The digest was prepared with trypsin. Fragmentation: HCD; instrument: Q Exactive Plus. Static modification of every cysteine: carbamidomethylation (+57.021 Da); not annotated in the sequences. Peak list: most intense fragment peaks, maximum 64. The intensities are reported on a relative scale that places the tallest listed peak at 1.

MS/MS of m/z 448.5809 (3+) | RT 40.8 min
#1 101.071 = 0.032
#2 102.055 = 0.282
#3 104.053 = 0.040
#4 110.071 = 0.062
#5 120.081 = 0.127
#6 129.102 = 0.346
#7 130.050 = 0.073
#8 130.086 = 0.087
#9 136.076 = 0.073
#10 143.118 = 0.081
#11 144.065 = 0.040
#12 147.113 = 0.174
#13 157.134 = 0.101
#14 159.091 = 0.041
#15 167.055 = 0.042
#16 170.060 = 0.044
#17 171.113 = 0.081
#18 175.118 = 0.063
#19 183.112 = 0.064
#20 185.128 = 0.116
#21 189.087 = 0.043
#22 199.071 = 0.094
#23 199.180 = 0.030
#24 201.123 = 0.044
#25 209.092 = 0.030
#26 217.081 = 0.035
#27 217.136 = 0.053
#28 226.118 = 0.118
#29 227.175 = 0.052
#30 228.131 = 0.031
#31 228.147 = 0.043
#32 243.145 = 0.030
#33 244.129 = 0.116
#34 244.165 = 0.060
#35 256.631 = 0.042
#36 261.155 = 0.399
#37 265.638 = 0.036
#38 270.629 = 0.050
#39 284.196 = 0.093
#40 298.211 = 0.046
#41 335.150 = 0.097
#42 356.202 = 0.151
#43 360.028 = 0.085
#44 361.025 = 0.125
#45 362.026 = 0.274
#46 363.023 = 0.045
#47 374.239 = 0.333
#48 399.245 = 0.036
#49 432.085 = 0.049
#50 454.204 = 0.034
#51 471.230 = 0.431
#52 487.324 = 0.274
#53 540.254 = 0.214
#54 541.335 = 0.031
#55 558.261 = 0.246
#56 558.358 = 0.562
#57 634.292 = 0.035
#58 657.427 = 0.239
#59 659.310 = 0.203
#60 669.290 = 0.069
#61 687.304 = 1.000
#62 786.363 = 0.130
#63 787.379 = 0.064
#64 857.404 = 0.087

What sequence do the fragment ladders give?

For the precursor at m/z 448.5809 in charge state 3+, the neutral mass is 1342.721 Da.

y ladder (C-terminus first), start = water + proton (19.018):
y1 147.113: +128.095 = K
y2 261.155: +114.042 = N
y3 374.239: +113.084 = L/I
y4 487.324: +113.085 = L/I
y5 558.358: +71.034 = A
y6 657.427: +99.069 = V
Delta mass, final y ion to intact peptide (MH+): 686.30 = a gap (residues unknown)

b series, N-terminal end first, starting from the mass of a proton (1.007):
b2 228.147: +227.140 = a gap (could be A + R, or L/I + N, or Q + V, in either order)
b3 356.202: +128.055 = Q
b4 471.230: +115.028 = D
b5 558.261: +87.031 = S
b6 687.304: +129.043 = E
b8 857.404: +170.100 = a gap (could be A + V, or G + L/I, in either order)

Partial sequence: (227.140 Da)QDSEVALLNK. L stands for leucine or isoleucine, which have the same mass.

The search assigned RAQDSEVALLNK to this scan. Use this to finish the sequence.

RA weighs 227.138, for the gap of 227.140.
Calculated mass 1342.720 Da; observed 1342.721 Da.

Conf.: confident, 99%
Peak annotations: [(101.071, "imm. Q"), (102.055, "imm. E"), (129.102, "y1-H2O"), (130.086, "y1-NH3"), (143.118, "VA-CO internal"), (147.113, "y1"), (157.134, "AL-CO internal"), (171.113, "VA internal"), (185.128, "AL internal"), (189.087, "SE-CO internal"), (199.071, "SE-H2O internal"), (199.180, "LL-CO internal"), (217.081, "SE internal"), (227.175, "LL internal"), (228.147, "b2"), (243.145, "y2-H2O"), (244.129, "y2-NH3"), (244.165, "y4++"), (261.155, "y2"), (270.629, "b5-H2O++"), (284.196, "VAL internal"), (298.211, "ALL internal"), (335.150, "b6-H2O++"), (356.202, "b3"), (374.239, "y3"), (454.204, "b4-NH3"), (471.230, "b4"), (487.324, "y4"), (540.254, "b5-H2O"), (541.335, "y5-NH3"), (558.261, "b5"), (558.358, "y5"), (657.427, "y6"), (659.310, "a6"), (669.290, "b6-H2O"), (687.304, "b6"), (857.404, "b8")]